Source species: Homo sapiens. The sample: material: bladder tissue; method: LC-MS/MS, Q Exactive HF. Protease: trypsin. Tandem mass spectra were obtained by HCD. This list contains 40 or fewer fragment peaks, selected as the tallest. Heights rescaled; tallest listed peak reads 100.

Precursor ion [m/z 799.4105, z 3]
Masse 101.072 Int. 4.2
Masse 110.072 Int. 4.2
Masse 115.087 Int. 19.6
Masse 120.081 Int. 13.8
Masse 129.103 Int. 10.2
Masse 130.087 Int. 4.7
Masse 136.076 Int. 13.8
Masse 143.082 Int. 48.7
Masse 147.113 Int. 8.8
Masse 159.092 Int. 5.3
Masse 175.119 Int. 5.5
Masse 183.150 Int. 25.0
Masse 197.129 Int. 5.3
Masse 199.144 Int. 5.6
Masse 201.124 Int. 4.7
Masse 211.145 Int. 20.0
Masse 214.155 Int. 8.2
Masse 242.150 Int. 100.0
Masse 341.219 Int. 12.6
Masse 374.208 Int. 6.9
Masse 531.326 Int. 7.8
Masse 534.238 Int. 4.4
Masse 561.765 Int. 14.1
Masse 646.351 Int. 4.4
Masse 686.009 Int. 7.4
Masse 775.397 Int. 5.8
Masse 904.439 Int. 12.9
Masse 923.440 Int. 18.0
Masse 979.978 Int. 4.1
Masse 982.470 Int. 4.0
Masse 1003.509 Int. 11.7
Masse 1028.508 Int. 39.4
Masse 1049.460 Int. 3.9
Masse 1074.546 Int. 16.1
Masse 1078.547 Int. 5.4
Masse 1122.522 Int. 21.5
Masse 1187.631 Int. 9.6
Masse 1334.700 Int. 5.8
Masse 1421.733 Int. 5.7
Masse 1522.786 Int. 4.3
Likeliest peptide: [+43.0058]-VVVPIYC[+57.0215]TSFLAVEEDKQQK (near certain, 99%)
Formula: C107H170N26O34S
Protein's organism: Homo sapiens
Observed mass: 2395.210 Da
Residues whose order the peaks leave open: Y6-C7, K17-Q19
Interpreted peaks: [(147.113, "y(1)"), (531.326, "y(4)"), (646.351, "y(5)"), (775.397, "y(6)"), (904.439, "y(7)"), (1003.509, "y(8)"), (1074.546, "y(9)"), (1187.631, "y(10)"), (1334.700, "y(11)"), (1421.733, "y(12)"), (1522.786, "y(13)"), (923.440, "y(15)(2+)"), (979.978, "y(16)(2+)"), (1028.508, "y(17)(2+)"), (686.009, "y(17)(3+)"), (143.082, "b(1)"), (242.150, "b(2)"), (341.219, "b(3)"), (129.103, "y(1)-H2O"), (130.087, "y(1)-NH3"), (115.087, "a(1)"), (214.155, "a(2)"), (183.150, "internal-PI-CO"), (197.129, "internal-VP"), (199.144, "internal-VV"), (211.145, "internal-PI"), (374.208, "internal-PIY"), (534.238, "internal-PIYC[+57.0215]"), (101.072, "immonium Q"), (120.081, "immonium F"), (136.076, "immonium Y")]